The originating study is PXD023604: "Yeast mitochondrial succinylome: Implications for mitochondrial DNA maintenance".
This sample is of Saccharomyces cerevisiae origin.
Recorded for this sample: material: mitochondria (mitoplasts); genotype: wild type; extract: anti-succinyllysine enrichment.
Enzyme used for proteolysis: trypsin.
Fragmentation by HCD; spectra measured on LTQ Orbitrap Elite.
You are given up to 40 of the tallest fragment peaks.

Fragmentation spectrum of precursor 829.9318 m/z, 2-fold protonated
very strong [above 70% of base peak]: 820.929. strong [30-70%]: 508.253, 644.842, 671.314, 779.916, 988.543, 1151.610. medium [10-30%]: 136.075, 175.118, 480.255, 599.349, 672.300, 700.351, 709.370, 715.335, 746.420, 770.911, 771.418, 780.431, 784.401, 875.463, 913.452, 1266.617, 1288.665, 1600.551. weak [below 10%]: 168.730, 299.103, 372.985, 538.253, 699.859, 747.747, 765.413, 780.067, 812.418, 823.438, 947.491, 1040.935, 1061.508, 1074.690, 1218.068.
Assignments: {"y1+ +R": 175.12, "y4+ +PVK[+100.0160]": 599.35, "y5+ +F": 746.42, "y6+ +E": 875.46, "y7+ +I": 988.54, "y8+ +Y": 1151.61, "y9+ +H": 1288.67, "y9++": 644.84, "y11++ +LQ": 765.41, "b4+": 508.25, "b5+ +Y": 671.31, "b6+ +I": 784.40, "b7+ +E": 913.45, "y10-H2O++": 699.86, "y10-NH3++": 700.35, "a4+": 480.26, "prec-H2O++": 820.93, "Imm-Y": 136.08}
Candidates:
  ELQHYIEFPVK[+100.0160]R | 99%
Elemental formula: C77H115N19O22
Calculated monoisotopic mass: 1657.8464 Da
Precursor mass error: +1.6 ppm
Protein match: Glycerol-3-phosphate dehydrogenase, mitochondrial (GUT2, P32191)
Protein positions: 397-408
Protein's organism: Saccharomyces cerevisiae
Order taken from the database: L2-Q3, P9-K11